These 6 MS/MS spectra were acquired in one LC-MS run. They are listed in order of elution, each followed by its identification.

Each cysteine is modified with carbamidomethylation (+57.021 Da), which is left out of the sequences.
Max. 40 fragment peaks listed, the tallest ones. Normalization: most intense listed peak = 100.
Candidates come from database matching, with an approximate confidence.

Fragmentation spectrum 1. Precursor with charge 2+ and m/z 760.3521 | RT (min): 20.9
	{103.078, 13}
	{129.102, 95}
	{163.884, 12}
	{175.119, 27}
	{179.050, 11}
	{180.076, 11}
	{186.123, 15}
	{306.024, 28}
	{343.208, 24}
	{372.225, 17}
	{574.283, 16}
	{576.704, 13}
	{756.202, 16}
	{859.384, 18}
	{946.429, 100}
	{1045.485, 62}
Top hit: SDSGKVSTENGDAPR [0.90]
Formula: C59H98N20O27
Precursor error: -0.9 ppm
Protein match: Brefeldin A-inhibited guanine nucleotide-exchange protein 2 (ARFGEF2, Q9Y6D5)
Taxon: Homo sapiens
Stretches of unproven order: S1-K5, T8-D12, A13-P14
Assignments: 946.429 is y9+, 1045.485 is y10+, 175.119 is y1+, 343.208 is y3+, 859.384 is y8+, 372.225 is int(SGKV), 574.283 is b6+, 186.123 is int(GK)

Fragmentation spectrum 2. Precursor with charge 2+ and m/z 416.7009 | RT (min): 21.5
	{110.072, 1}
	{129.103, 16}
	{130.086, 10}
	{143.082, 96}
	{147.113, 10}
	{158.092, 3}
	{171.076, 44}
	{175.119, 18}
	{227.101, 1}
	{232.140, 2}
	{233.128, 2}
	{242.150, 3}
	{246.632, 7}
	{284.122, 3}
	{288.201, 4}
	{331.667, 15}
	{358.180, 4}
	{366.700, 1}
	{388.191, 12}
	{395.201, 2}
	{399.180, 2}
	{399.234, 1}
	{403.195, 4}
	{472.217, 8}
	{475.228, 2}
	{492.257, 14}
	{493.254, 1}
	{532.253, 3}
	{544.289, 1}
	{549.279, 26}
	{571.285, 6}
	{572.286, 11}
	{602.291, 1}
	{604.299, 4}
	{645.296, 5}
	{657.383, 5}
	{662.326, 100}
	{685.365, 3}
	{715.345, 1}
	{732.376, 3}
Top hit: M(ox)LPGQDR [0.90]
Formula: C33H57N11O12S
Precursor error: -4.4 ppm
Protein match: Clusterin-like protein 1 (CLUL1, Q15846)
Taxon: Homo sapiens
Stretches of unproven order: G4-D6
Assignments: 175.119 is y1+, 572.286 is y5+, 358.180 is b3+, 685.365 is y6+, 158.092 is y1-NH3+, 233.128 is a2+, 475.228 is y4+

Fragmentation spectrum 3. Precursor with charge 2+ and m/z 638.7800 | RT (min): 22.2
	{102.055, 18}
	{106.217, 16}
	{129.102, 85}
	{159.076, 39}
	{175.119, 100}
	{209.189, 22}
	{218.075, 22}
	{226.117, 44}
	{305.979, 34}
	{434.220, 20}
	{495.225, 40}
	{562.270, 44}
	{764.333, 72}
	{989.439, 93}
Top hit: TGEPQSDQQMR [0.90]
Formula: C49H81N17O21S
Precursor error: -4.6 ppm
Protein match: Multidrug and toxin extrusion protein 1 (SLC47A1, Q96FL8)
Taxon: Homo sapiens
Stretches of unproven order: T1-G2, P4-Q5, S6-D7, Q9-M10
Assignments: 175.119 is y1+, 989.439 is y8+, 764.333 is y6+, 562.270 is y4+, 226.117 is int(PQ), 495.225 is y8++, 159.076 is b2+, 434.220 is y3+, 102.055 is imm E

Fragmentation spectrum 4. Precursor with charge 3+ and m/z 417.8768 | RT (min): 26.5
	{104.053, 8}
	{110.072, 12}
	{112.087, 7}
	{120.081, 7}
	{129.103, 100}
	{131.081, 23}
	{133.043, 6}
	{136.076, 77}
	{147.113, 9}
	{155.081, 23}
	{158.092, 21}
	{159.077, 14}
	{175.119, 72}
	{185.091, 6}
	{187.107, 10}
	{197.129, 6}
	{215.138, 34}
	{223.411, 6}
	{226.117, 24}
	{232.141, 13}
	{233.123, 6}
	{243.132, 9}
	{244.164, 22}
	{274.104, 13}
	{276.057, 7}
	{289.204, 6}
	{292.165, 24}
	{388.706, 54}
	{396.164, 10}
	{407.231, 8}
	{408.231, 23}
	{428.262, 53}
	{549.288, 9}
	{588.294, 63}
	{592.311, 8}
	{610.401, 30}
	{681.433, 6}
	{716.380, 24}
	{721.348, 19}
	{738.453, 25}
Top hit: TGDVYKCPVGR [0.99]
Formula: C53H86N16O17S
Precursor error: +0.6 ppm
Protein match: Integrin alpha-1 (ITGA1, P56199)
Taxon: Homo sapiens
Stretches of unproven order: T1-G2, V4-K6, P8-V9
Assignments: 136.076 is imm Y, 175.119 is y1+, 588.294 is y5+, 428.262 is y4+, 292.165 is int(YK), 131.081 is a2+, 158.092 is y1-NH3+, 159.077 is b2+, 232.141 is y2+, 274.104 is b3+, 112.087 is imm R-NH3, 197.129 is int(PV), 133.043 is imm C(cam)

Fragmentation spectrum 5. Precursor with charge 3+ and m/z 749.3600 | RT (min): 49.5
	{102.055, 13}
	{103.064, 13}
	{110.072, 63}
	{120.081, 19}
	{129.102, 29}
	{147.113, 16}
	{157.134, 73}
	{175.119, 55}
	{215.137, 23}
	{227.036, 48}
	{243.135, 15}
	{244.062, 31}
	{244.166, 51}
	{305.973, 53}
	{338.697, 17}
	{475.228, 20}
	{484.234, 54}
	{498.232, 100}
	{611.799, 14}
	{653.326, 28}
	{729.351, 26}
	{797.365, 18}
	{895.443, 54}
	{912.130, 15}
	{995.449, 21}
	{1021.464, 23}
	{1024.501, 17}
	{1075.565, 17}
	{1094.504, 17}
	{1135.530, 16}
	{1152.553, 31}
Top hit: ELSQRDEHVQELESYIDR [0.90]
Formula: C94H148N28O36
Precursor error: -1.3 ppm
Protein match: Rab11 family-interacting protein 5 (RAB11FIP5, Q9BXF6)
Taxon: Homo sapiens
Stretches of unproven order: E1-L2, S3-D6, E7-H8, L12-E13, S14-D17
Assignments: 498.232 is b8++, 110.072 is imm H, 175.119 is y1+, 895.443 is y7+, 1152.553 is y9+, 653.326 is y5+, 729.351 is b6+, 215.137 is a2+, 995.449 is b8+, 797.365 is b13++, 1024.501 is y8+, 1094.504 is b9+, 1135.530 is y9-NH3+, 243.135 is b2+, 611.799 is b10++, 102.055 is a1+

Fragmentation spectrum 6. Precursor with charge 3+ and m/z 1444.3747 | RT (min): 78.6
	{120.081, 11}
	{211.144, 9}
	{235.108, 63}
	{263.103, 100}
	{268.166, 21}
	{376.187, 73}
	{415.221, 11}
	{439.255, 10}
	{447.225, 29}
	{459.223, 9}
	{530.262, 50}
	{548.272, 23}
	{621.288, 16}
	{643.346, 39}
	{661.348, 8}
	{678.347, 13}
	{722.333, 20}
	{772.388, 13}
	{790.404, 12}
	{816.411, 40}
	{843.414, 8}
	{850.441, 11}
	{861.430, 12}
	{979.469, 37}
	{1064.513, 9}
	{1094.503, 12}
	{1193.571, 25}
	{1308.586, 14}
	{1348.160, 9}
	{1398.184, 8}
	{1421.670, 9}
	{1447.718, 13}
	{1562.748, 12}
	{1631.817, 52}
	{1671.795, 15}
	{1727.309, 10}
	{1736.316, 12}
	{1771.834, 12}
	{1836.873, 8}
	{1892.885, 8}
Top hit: DFIATLEAEAFDDVVGETVGKTDYIPLLDVDEKTGNSESK [0.90]
Formula: C190H296N44O71
Precursor error: +2.7 ppm
Protein match: Microtubule-associated protein 4 (MAP4, P27816)
Taxon: Homo sapiens
Stretches of unproven order: D1-F2, E9-V15, G16-I25, P26-L27, G35-K40
Assignments: 263.103 is b2+, 376.187 is b3+, 235.108 is a2+, 1631.817 is y15+, 530.262 is b5-H2O+, 816.411 is y15++, 643.346 is b6-H2O+, 979.469 is y9+, 447.225 is b4+, 1193.571 is y11+, 548.272 is b5+, 722.333 is y7+, 621.288 is y6+, 1308.586 is y12+, 772.388 is b7-H2O+, 861.430 is b8+, 1094.503 is y10+, 790.404 is b7+, 850.441 is y8+, 120.081 is imm F, 415.221 is int(ATLE), 1727.309 is y32-NH3++, 439.255 is int(PLLD), 1421.670 is y13+, 1348.160 is y25++, 211.144 is int(IP), 843.414 is b8-H2O+, 661.348 is b6+

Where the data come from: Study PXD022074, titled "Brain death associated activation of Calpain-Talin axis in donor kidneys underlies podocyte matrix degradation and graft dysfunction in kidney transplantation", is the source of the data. The material is from Homo sapiens. The sample: run type: fraction series; material: kidney cortex biopsy, pooled; fraction: gel slice 05. The sample was digested using trypsin. The mass spectrometer used for acquisition was Q Exactive HF.